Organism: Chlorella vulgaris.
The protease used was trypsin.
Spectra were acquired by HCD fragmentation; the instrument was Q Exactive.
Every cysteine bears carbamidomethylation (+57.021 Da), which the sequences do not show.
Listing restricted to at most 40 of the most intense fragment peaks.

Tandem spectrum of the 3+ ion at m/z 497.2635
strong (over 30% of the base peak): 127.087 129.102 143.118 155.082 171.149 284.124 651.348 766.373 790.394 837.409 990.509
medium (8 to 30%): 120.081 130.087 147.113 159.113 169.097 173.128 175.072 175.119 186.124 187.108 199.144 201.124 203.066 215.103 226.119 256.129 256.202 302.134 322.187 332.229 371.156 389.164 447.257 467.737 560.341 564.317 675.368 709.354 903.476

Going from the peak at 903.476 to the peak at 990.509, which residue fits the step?
The spacing comes out at 87.033. That corresponds to serine (S), residue mass 87.032.

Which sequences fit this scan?
VVDSVSLN[Deamidated]DLDGKK - 99%

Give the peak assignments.
mz,ion
171.149,a2
790.394,y7
284.124,internal VDS-H2O
990.509,y9
129.102,y1-H2O
199.144,b2
332.229,y3
903.476,y8
147.113,y1
675.368,y6
560.341,y5
447.257,y4
302.134,internal VDS
130.087,y1-NH3
389.164,internal DSVS